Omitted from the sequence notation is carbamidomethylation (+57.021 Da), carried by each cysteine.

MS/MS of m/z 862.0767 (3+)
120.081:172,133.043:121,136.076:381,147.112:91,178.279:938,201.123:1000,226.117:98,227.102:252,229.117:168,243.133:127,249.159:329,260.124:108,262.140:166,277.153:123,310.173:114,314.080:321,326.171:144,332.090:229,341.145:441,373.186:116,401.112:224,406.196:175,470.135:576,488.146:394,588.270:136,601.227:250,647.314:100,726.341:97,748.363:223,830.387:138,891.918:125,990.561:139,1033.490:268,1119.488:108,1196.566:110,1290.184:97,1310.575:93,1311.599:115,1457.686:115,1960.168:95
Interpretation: DITGTLSNPEVFNYGVETHEAYK (confidence 0.90)
Formula: C115H170N28O40 | Monoisotopic mass: 2583.2129 Da | Error: -1.8 ppm | Explained intensity: 41% | Cleavages seen: 10 of 22 | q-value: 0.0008 | Taxon: Homo sapiens | Observed mass: 2583.208 Da
Interpreted peaks: 120.081 Imm-F, 136.076 Imm-Y, 147.112 y1, 201.123 a2, 229.117 b2, 260.124 int(TGT), 310.173 y2, 326.171 int(PEV), 341.145 int(NPE), 647.314 y5, 748.363 y6, 891.918 y15²⁺, 1033.490 y9, 1196.566 y10, 1310.575 y11, 1457.686 y12

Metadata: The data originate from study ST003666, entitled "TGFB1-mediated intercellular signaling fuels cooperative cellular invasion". The sample is from Homo sapiens. Sample details: material: conditioned medium; strain: leader subpopulation. Proteins were proteolysed with trypsin. MS/MS on Thermo Orbitrap Fusion Lumos Tribrid, fragmentation by HCD.